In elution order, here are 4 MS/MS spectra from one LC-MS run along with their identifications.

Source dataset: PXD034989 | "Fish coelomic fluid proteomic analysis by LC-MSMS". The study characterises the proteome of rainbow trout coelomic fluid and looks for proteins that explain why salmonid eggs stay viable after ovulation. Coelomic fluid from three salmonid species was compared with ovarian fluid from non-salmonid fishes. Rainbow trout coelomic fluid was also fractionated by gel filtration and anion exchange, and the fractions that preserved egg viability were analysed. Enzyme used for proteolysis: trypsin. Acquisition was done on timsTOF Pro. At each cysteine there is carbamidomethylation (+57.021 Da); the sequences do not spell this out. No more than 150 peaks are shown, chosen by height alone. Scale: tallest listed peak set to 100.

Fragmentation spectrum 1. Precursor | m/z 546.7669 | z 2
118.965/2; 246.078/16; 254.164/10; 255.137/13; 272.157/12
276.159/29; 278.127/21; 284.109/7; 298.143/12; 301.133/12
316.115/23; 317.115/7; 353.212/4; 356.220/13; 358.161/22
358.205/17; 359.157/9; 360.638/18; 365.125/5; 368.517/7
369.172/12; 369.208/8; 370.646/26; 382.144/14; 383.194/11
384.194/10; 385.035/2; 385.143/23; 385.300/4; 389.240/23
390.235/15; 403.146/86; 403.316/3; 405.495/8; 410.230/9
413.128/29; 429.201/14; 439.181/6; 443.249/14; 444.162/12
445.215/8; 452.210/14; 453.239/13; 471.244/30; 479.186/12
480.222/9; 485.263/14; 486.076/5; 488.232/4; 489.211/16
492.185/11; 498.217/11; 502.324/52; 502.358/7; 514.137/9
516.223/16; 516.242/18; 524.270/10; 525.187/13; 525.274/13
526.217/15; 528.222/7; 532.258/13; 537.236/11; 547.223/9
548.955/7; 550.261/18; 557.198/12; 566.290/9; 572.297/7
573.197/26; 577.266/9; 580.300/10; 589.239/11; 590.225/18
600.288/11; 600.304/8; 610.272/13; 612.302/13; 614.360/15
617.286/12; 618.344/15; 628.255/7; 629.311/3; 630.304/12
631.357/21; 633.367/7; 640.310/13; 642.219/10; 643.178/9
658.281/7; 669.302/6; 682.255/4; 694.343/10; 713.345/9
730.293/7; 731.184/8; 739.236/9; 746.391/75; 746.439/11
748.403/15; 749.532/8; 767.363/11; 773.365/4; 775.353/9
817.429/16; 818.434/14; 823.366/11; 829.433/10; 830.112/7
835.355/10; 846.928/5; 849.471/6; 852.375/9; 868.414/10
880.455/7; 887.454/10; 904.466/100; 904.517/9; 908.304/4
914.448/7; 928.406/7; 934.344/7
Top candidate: GMSADELLEK
ID confidence: near certain
Modified residues: none
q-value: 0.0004
Matched peaks: 276.159 -> y2; 389.240 -> y3; 502.324 -> y4; 631.357 -> y5; 746.391 -> y6; 817.429 -> y7; 904.466 -> y8; 444.162 -> b5-H2O; 573.197 -> b6-H2O; 928.406 -> b9-H2O; 316.115 -> ADE internal; 356.220 -> ELL internal; 358.161 -> DEL internal; 403.146 -> SADE internal; 429.201 -> ADEL internal; 471.244 -> DELL internal; 485.263 -> ELLE internal; 317.115 -> ADE internal 13C; 818.434 -> y7 13C

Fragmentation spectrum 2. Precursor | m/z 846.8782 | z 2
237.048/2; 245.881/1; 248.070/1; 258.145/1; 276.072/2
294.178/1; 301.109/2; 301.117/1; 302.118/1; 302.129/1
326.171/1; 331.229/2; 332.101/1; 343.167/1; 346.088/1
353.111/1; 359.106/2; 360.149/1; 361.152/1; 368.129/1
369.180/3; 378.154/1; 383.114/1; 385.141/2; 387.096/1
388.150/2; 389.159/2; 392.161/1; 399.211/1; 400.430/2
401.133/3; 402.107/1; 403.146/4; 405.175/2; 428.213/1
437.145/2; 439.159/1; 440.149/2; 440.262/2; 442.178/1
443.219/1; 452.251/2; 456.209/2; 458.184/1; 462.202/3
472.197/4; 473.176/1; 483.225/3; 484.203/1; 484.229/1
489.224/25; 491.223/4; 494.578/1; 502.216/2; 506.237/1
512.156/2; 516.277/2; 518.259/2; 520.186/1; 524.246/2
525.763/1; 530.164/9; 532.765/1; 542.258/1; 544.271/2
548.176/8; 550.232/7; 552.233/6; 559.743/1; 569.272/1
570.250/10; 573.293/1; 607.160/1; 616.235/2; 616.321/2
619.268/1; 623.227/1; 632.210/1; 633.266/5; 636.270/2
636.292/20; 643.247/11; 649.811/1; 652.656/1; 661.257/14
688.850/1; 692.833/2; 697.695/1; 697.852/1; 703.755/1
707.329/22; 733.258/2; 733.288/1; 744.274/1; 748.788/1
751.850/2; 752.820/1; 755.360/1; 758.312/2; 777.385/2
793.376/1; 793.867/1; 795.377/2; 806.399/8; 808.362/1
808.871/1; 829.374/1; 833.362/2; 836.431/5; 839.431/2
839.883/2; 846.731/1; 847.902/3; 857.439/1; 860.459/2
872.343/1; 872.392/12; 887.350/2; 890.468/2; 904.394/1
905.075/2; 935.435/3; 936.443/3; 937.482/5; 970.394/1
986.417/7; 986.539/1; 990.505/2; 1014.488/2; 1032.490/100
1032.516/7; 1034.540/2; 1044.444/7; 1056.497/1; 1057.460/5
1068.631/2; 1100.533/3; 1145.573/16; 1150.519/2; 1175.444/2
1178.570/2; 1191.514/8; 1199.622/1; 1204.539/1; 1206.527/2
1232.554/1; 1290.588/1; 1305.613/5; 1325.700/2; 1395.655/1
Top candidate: DGQSCLPEVAFPCGR
ID confidence: near certain
Modified residues: only the fixed ones
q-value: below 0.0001
Protein match: Coagulation factor X-like (prozb, A0A8C9ZCM0)
Location: 197-211
Matched peaks: 489.224 -> y4; 636.292 -> y5; 707.329 -> y6; 806.399 -> y7; 935.435 -> y8; 1032.490 -> y9; 1145.573 -> y10; 573.293 -> y10^2; 1305.613 -> y11; 301.109 -> b3; 388.150 -> b4; 548.176 -> b5; 661.257 -> b6; 758.312 -> b7; 887.350 -> b8; 986.417 -> b9; 1057.460 -> b10; 1204.539 -> b11; 472.197 -> y4-NH3; 619.268 -> y5-NH3; 1014.488 -> y9-H2O; 751.850 -> y13-H2O^2; 530.164 -> b5-H2O; 643.247 -> b6-H2O; 360.149 -> a4; 633.266 -> a6; 248.070 -> SC internal; 326.171 -> PEV internal; 361.152 -> SCL internal; 544.271 -> PEVAF internal; 936.443 -> y8 13C

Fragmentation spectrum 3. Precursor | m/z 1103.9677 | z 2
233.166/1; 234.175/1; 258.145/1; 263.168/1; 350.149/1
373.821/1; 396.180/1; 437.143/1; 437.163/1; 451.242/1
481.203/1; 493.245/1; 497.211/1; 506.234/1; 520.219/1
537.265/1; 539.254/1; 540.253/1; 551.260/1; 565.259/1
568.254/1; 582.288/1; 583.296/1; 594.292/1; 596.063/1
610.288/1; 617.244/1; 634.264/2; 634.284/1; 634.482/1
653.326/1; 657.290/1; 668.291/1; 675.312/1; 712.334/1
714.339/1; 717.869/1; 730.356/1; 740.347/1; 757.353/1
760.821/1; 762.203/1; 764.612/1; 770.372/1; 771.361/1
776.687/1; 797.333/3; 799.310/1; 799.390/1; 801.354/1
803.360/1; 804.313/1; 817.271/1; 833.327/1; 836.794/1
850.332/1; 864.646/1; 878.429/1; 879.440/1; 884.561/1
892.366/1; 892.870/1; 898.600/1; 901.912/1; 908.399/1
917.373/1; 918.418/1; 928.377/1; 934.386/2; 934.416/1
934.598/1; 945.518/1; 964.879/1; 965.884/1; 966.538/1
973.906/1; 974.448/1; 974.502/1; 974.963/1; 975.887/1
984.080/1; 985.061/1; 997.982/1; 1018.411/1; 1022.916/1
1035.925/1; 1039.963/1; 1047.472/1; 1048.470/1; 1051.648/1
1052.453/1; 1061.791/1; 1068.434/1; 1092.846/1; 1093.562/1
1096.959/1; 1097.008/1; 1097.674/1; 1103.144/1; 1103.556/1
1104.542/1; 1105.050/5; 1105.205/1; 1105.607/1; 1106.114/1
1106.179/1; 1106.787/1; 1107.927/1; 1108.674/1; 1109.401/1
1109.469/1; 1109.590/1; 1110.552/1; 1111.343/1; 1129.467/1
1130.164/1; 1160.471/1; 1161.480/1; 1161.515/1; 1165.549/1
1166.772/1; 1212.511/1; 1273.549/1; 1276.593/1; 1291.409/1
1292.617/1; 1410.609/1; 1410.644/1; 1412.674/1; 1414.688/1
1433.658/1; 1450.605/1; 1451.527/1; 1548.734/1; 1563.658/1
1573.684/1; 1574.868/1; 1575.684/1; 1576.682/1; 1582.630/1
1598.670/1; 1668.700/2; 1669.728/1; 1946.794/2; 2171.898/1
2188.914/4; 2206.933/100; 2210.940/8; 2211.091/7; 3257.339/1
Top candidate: FIYDAFCENLHYNEDEK
ID confidence: very likely
Modified residues: only the fixed ones
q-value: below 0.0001
Protein match: Complement C8 alpha chain (c8a, A0A8D0AGL3)
Location: 205-221
Matched peaks: 520.219 -> y4; 634.264 -> y5; 797.333 -> y6; 934.386 -> y7; 1047.472 -> y8; 1161.515 -> y9; 1450.605 -> y11; 1668.700 -> y13; 892.366 -> y14^2; 1946.794 -> y15; 973.906 -> y15^2; 539.254 -> b4; 610.288 -> b5; 757.353 -> b6; 917.373 -> b7; 1160.471 -> b9; 1273.549 -> b10; 1410.609 -> b11; 1573.684 -> b12; 258.145 -> y2-H2O; 617.244 -> y5-NH3; 964.879 -> y15-H2O^2; 1669.728 -> b13-H2O; 233.166 -> a2; 2206.933 -> p; 892.870 -> y14^2 13C; 1048.470 -> y8 13C; 1161.480 -> b9 13C

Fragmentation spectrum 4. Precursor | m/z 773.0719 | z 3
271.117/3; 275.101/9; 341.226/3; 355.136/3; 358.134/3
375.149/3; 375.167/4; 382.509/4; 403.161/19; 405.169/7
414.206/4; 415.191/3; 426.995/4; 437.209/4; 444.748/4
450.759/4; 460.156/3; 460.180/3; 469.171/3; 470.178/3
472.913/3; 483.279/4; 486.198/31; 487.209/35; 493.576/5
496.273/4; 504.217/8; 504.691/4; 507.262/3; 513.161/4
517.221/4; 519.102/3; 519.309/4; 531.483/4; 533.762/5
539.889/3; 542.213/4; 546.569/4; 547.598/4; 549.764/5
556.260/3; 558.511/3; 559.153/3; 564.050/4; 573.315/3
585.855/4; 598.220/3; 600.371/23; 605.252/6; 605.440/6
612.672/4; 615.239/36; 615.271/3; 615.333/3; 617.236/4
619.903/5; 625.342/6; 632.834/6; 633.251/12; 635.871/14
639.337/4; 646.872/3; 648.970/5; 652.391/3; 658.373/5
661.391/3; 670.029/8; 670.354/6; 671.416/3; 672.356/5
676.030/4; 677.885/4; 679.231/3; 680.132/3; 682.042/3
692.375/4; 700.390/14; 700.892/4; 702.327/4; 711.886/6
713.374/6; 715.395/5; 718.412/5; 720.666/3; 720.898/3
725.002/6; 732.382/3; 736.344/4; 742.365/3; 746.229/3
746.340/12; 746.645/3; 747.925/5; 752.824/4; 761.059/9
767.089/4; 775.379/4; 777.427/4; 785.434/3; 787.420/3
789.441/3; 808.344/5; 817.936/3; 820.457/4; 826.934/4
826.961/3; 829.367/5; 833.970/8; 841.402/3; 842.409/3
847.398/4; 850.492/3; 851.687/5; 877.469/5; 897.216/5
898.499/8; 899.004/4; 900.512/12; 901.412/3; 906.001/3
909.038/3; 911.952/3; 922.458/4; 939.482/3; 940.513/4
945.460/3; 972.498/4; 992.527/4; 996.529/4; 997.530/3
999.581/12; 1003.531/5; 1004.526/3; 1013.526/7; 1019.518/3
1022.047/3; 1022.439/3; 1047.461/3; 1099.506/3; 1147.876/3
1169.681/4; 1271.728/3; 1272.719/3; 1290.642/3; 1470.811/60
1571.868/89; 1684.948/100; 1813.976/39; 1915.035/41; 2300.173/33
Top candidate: (pyro)-QYQTEITAETGLVGKDPAVSVK
ID confidence: near certain
Modified residues: cyclisation to pyroglutamate on the N-terminus
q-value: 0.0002
Matched peaks: 600.371 -> y6; 715.395 -> y7; 900.512 -> y9; 450.759 -> y9^2; 999.581 -> y10; 1169.681 -> y12; 635.871 -> y13^2; 700.390 -> y14^2; 1470.811 -> y15; 1571.868 -> y16; 1684.948 -> y17; 1813.976 -> y18; 1915.035 -> y19; 1022.047 -> y20^2; 275.101 -> b2; 403.161 -> b3; 504.217 -> b4; 633.251 -> b5; 746.340 -> b6; 1047.461 -> b9; 777.427 -> y16-H2O^2; 833.970 -> y17-H2O^2; 898.499 -> y18-H2O^2; 1013.526 -> y20-NH3^2; 486.198 -> b4-H2O; 615.239 -> b5-H2O; 829.367 -> b7-H2O; 375.167 -> a3; 605.252 -> a5; 700.892 -> y14^2 13C; 899.004 -> y18-H2O^2 13C